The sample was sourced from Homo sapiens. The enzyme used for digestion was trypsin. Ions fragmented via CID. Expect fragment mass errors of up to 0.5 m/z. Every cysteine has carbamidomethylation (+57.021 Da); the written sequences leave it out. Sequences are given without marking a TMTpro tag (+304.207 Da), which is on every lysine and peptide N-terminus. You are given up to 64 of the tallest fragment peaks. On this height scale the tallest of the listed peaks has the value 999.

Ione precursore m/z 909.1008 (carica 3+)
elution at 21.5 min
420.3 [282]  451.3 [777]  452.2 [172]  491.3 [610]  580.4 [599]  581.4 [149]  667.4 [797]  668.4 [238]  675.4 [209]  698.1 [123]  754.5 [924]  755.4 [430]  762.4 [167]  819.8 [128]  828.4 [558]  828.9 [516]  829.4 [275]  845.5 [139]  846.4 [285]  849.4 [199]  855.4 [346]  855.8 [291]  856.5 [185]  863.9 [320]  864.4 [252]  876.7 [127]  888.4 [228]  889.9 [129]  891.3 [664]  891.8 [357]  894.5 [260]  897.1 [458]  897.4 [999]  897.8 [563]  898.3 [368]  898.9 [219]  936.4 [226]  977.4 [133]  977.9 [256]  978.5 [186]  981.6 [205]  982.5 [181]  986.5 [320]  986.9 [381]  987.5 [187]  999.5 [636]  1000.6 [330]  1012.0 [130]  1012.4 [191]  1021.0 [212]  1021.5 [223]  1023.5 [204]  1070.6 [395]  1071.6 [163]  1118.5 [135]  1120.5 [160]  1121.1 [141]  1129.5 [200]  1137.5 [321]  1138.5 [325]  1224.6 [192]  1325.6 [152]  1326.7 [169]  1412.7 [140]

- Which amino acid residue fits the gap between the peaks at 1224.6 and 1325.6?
  Difference 101.0, in line with threonine (T) (residue mass 101.0).

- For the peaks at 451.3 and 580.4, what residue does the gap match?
  The two peaks differ by 129.1; this matches glutamate (E), residue mass 129.0.

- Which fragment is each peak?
  451.3 is y1; 580.4 is y2; 667.4 is y3; 754.5 is y4; 855.4 is y5; 999.5 is y7; 1070.6 is y8; 1118.5 is y20 2+; 420.3 is b1; 491.3 is b2; 675.4 is b4; 762.4 is b5; 849.4 is b6; 936.4 is b7; 1023.5 is b8; 1137.5 is b9; 1224.6 is b10; 1325.6 is b11; 1412.7 is b12; 828.4 is b14 2+; 863.9 is b15 2+; 986.9 is b18 2+; 894.5 is y6-H2O; 981.6 is y7-H2O; 1120.5 is b9-NH3; 698.1 is b12-H2O 2+; 977.4 is b18-H2O 2+; 1021.0 is b19-H2O 2+; 452.2 is y1 13C; 581.4 is y2 13C; 668.4 is y3 13C; 755.4 is y4 13C; 1000.6 is y7 13C; 1071.6 is y8 13C

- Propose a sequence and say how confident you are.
  DAPSSSSSNSTSNEASGTSSEK
Confidence: 0.99

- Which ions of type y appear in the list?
  y1, y2, y3, y4, y5, y7, y8 and y20.

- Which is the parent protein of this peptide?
  Zinc finger and BTB domain-containing protein 11 (ZBTB11, O95625), residues 623 to 644.

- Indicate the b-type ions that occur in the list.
  b1, b2, b4, b5, b6, b7, b8, b9, b10, b11, b12, b14, b15 and b18.